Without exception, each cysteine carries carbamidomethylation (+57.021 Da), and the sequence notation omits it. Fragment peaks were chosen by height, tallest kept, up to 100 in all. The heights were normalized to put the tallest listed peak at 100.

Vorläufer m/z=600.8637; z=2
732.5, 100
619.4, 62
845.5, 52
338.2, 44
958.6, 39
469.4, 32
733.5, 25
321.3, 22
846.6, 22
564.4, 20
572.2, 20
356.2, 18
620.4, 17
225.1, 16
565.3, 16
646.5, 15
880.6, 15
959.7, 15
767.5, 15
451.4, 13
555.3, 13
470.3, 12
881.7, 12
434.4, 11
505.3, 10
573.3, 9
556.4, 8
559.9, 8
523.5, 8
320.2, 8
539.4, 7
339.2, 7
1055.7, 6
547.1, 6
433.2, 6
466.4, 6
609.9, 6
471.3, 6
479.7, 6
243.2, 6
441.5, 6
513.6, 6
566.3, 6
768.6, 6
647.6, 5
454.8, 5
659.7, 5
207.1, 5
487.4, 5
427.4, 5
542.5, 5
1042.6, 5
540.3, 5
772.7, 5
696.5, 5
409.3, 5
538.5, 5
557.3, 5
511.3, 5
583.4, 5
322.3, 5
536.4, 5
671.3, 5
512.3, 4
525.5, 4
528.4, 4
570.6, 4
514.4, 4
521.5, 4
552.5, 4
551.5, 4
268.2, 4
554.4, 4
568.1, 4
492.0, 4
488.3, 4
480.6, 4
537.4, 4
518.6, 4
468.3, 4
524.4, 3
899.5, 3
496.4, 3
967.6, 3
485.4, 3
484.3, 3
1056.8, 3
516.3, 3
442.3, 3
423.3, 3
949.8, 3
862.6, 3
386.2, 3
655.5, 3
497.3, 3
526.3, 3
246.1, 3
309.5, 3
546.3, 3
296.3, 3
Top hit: (ac)-LSLLLNALSSK
Certainty: 65%
Not ruled out: none
Annotation: 225.1 -> b2-18; 243.2 -> b2; 321.3 -> y3; 338.2 -> b3-18; 356.2 -> b3; 434.4 -> y4; 451.4 -> b4-18; 469.4 -> b4; 470.3 -> b4 13C; 505.3 -> y5; 523.5 -> y10(2+); 564.4 -> b5-18; 619.4 -> y6; 620.4 -> y6 13C; 696.5 -> b6; 732.5 -> y7; 733.5 -> y7 13C; 767.5 -> b7; 768.6 -> b7 13C; 845.5 -> y8; 846.6 -> y8 13C; 862.6 -> b8-18; 880.6 -> b8; 958.6 -> y9; 959.7 -> y9 13C; 967.6 -> b9

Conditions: Source species: Trypanosoma cruzi Dm28c. Sample details: strain: Dm28c; genotype: wild type. Enzyme: trypsin. Data were collected on LTQ Orbitrap XL ETD. Fragment tolerance: 0.5 m/z.